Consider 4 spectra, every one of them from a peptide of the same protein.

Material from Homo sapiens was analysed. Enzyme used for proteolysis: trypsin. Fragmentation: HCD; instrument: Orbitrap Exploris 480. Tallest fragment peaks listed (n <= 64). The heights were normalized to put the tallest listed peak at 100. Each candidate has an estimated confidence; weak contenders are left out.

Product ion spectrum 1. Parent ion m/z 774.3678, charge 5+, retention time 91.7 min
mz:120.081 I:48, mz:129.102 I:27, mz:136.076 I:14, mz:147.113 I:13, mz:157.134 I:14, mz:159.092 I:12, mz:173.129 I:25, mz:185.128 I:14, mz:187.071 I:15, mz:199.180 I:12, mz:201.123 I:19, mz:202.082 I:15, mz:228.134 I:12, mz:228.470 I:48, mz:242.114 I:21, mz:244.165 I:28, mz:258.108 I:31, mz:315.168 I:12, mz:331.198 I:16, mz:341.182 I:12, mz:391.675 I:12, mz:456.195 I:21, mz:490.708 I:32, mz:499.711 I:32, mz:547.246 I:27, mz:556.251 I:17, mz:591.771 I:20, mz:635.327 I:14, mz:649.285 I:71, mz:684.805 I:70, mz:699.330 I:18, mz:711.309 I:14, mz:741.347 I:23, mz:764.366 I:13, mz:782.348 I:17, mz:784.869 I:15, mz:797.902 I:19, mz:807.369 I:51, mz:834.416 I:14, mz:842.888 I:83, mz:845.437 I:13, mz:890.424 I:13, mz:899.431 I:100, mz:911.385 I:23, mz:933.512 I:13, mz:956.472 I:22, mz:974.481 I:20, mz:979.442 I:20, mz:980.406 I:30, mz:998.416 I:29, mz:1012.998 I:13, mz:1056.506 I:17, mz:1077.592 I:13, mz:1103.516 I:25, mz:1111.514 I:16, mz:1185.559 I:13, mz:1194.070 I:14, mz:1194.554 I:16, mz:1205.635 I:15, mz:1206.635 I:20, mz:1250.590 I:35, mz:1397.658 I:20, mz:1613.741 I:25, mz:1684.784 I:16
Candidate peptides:
1. KHSDNEAESIADALSSTSNILASEFFEEEKQESPK 0.99
What each peak is: y1 147.113, y2 244.165, y3 331.198, y7 845.437, y8 974.481, y9 1103.516, y10 1250.590, y11 1397.658, y11++ 699.330, y13 1613.741, y13++ 807.369, y14 1684.784, y14++ 842.888, y15++ 899.431, y17++ 1012.998, y18++ 1056.506, y21++ 1194.070, b6 711.309, b7 782.348, b7++ 391.675, b8 911.385, b8++ 456.195, b9 998.416, b9++ 499.711, b10 1111.514, b10++ 556.251, b11++ 591.771, b12++ 649.285, b13++ 684.805, b14++ 741.347, b15++ 784.869, b19++ 979.442, y1-H2O 129.102, y8-H2O 956.472, y15-H2O++ 890.424, y21-NH3++ 1185.559, b9-H2O 980.406, b9-H2O++ 490.708, b10-H2O++ 547.246, int IA-CO 157.134, int SI-CO 173.129, int IA 185.128, int AD 187.071, int SI 201.123, int SN 202.082, int NI 228.134, int QE 258.108, int SNI 315.168, imm F 120.081

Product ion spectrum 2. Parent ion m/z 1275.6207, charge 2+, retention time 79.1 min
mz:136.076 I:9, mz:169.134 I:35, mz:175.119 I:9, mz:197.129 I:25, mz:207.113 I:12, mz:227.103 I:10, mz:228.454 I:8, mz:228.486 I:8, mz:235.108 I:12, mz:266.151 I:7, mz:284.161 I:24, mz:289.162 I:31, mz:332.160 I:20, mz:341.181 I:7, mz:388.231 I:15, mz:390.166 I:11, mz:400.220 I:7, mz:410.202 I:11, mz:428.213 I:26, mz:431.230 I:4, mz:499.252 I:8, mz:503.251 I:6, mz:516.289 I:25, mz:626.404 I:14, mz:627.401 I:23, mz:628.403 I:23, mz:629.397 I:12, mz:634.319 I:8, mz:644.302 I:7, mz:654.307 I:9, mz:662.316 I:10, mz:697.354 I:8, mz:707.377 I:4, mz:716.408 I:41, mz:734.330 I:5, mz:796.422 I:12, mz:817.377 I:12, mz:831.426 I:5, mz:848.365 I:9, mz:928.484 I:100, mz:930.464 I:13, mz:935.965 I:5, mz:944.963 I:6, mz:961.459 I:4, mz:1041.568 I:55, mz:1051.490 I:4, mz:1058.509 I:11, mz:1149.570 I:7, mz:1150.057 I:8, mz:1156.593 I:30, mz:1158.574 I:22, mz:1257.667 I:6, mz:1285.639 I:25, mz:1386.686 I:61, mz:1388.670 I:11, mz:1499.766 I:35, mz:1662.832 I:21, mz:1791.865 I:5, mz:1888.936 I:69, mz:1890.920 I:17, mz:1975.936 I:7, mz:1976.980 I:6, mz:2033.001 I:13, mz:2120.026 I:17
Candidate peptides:
1. AYPVSGSPEYLTEDLPDSIQVGGR 0.99
What each peak is: y1 175.119, y3 289.162, y4 388.231, y5 516.289, y7 716.408, y8 831.426, y9 928.484, y10 1041.568, y11 1156.593, y12 1285.639, y13 1386.686, y14 1499.766, y15 1662.832, y16 1791.865, y17 1888.936, y17++ 944.963, y18 1975.936, y19 2033.001, y20 2120.026, y22++ 1158.574, b2 235.108, b3 332.160, b4 431.230, b7 662.316, y12-H2O++ 634.319, y17-H2O++ 935.965, y22-H2O++ 1149.570, y22-NH3++ 1150.057, b7-H2O 644.302, a2 207.113, int PV-CO 169.134, int PV 197.129, int PE 227.103, int PVS-H2O 266.151, int PVS 284.161, int PVSG 341.181, int PEY 390.166, int PVSGS 428.213, int PEYL 503.251, imm Y 136.076

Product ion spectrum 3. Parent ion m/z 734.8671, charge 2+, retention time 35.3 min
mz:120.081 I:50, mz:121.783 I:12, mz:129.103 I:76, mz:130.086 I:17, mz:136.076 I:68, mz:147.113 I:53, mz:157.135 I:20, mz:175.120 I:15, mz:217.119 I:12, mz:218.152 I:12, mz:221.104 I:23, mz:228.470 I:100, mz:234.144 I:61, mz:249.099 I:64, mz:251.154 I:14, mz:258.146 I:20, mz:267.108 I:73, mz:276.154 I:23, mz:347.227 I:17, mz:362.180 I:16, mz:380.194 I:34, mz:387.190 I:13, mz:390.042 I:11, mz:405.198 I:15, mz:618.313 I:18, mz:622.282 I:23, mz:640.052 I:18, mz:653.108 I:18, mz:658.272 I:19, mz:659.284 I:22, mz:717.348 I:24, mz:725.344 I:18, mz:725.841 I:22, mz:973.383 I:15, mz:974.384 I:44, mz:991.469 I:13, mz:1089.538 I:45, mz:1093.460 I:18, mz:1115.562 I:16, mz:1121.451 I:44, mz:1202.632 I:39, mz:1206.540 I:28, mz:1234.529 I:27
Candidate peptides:
1. EHLTEQINVEEK 0.99
What each peak is: y1 147.113, y2 276.154, y3 405.198, y5 618.313, y9 1089.538, y10 1202.632, b2 267.108, b3 380.194, y1-H2O 129.103, y1-NH3 130.086, y2-H2O 258.146, y3-H2O 387.190, b2-H2O 249.099, b3-H2O 362.180

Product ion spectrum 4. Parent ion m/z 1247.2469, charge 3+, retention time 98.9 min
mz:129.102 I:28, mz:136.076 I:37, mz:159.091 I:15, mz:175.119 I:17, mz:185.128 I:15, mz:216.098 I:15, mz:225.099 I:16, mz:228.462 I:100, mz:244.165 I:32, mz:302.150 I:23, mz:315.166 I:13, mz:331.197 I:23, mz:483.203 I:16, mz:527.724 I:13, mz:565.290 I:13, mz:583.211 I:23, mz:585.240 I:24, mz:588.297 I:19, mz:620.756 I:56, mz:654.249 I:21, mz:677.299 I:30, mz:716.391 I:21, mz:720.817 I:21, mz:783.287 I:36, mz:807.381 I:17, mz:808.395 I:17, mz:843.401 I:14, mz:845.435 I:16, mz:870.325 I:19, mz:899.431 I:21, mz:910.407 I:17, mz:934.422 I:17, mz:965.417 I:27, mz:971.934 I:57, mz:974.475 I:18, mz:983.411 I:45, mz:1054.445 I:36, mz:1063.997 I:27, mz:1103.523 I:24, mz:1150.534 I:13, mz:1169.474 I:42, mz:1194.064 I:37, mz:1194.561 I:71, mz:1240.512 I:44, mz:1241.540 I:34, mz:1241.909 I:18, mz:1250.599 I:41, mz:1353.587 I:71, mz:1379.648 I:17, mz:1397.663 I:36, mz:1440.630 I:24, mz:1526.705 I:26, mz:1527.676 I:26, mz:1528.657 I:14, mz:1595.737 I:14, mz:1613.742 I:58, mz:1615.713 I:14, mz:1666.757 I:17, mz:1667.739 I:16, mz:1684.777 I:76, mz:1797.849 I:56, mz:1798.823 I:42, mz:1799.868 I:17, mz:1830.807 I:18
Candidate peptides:
1. HSDNEAESIADALSSTSNILASEFFEEEKQESPK 0.99
What each peak is: y2 244.165, y3 331.197, y5 588.297, y6 716.391, y7 845.435, y8 974.475, y9 1103.523, y10 1250.599, y11 1397.663, y12 1526.705, y13 1613.742, y13++ 807.381, y14 1684.777, y15 1797.849, y15++ 899.431, y20++ 1150.534, y21++ 1194.064, b2 225.099, b5 583.211, b6 654.249, b7 783.287, b8 870.325, b9 983.411, b10 1054.445, b10++ 527.724, b11 1169.474, b11++ 585.240, b12 1240.512, b12++ 620.756, b13 1353.587, b13++ 677.299, b14 1440.630, b14++ 720.817, b15 1527.676, b19++ 971.934, b21++ 1063.997, y1-H2O 129.102, y11-H2O 1379.648, y13-H2O 1595.737, y14-H2O 1666.757, y14-NH3 1667.739, b9-H2O++ 483.203, int IA 185.128, int SNI 315.166, y21++ isotope 1194.561

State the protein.
PHD finger protein 3 (PHF3, Q92576).